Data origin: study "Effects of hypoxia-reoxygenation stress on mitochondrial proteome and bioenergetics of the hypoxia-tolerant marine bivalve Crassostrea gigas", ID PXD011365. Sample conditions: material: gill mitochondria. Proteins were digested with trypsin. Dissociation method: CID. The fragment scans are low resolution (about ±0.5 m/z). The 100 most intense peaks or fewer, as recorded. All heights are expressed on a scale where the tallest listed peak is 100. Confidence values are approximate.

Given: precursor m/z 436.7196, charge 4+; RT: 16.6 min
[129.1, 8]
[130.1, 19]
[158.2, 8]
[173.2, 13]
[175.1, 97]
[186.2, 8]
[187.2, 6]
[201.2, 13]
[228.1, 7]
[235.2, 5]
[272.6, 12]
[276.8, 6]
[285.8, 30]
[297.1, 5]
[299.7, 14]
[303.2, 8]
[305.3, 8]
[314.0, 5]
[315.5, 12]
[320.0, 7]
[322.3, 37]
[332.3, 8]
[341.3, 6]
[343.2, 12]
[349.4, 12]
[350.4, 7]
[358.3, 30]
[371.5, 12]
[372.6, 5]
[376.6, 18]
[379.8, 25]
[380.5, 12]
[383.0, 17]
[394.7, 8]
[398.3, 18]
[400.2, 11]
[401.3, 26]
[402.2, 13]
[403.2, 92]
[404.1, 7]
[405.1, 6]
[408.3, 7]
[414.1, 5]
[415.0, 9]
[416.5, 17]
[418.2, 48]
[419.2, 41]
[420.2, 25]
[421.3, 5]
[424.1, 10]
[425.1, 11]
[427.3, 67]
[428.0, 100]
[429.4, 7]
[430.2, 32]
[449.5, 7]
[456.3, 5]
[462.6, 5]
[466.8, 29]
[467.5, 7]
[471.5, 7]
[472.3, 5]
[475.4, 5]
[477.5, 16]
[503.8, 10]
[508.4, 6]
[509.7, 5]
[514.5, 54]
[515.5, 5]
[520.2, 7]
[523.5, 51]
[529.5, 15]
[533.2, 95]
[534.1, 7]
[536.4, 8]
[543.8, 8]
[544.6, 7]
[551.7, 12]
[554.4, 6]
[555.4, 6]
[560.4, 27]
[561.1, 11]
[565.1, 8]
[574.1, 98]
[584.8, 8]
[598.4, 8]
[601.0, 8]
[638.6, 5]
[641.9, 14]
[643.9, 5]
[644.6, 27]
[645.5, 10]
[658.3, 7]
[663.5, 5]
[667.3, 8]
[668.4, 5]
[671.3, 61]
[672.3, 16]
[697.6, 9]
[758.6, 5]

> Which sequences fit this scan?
{"GKEPWTLHHGGPDNAK": "high, 99%"}

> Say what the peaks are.
129.1 is y1-H2O; 130.1 is y1-NH3; 186.2 is b2; 299.7 is b5++; 332.3 is y3; 398.3 is y8++; 523.5 is y10++; 543.8 is b9++; 574.1 is y11++; 598.4 is b5; 658.3 is y7